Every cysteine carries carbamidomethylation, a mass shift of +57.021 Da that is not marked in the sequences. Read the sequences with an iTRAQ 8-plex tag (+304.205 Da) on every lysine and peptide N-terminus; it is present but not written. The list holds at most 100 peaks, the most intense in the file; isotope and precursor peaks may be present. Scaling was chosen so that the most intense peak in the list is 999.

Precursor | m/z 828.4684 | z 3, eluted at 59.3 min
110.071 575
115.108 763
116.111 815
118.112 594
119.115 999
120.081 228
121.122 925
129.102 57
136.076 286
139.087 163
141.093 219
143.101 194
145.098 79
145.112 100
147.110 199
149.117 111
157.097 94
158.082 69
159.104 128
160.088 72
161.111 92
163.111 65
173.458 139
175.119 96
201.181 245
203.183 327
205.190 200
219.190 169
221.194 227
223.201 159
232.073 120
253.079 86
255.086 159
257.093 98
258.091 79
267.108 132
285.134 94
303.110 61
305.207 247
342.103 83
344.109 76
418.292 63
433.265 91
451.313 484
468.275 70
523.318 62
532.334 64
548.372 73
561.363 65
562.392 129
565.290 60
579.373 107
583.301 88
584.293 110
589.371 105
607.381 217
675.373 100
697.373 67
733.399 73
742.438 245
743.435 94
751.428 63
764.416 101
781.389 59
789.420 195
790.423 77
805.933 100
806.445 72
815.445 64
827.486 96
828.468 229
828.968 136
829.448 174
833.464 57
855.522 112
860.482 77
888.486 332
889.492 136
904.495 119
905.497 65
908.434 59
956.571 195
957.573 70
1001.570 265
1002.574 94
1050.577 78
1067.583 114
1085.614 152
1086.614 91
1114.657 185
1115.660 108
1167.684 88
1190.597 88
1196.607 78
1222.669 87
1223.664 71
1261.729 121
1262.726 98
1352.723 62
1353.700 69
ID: PCIGGVILFHETLYQK
P(correct): 99%
Calculated monoisotopic mass: 2482.3868 Da; Backbone bonds with an ion: 12 of 15; Observed mass: 2482.383 Da; Residues the ladder does not order: P1-I3
Annotated peaks: 119.12 = reporter ion; 121.12 = reporter ion; 116.11 = reporter ion; 115.11 = reporter ion; 118.11 = reporter ion; 110.07 = imm(H); 451.31 = y1; 888.49 = b6; 136.08 = imm(Y); 1001.57 = b7; 742.44 = y3; 828.47 = parent+++; 789.42 = b5; 956.57 = y5; 1114.66 = b8; 1085.61 = y6; 889.49 = b6 iso1; 1261.73 = b9; 1067.58 = y6-H2O; 855.52 = y4; 1115.66 = b8 iso1; 579.37 = y2; 764.42 = b11++; 805.93 = b12-H2O++; 675.37 = b3; 1262.73 = b9 iso1; 1002.57 = b7 iso1; 743.44 = y3 iso1; 1086.61 = y6 iso1; 1222.67 = y7; 790.42 = b5 iso1; 733.40 = y9-NH3++; 1223.66 = y7 iso1; 957.57 = y5 iso1; 561.36 = y2-H2O; 1352.72 = y8-NH3

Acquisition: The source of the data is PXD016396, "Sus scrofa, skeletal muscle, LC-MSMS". The sample is from Sus scrofa domesticus. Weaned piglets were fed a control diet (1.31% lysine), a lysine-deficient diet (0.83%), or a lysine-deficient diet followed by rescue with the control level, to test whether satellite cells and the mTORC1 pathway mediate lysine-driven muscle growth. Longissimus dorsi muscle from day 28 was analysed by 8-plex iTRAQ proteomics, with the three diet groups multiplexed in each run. Recorded for this sample: run type: fraction series; strain: Duroc x Landrace x Large White crossbred; material: longissimus dorsi skeletal muscle; multiplexed diets: control (1.31% lysine), lysine deficiency (0.83% lysine), lysine rescue, pooled reference; fraction: 10. Proteolysis was carried out with trypsin. Fragmentation by HCD; spectra measured on Orbitrap Fusion.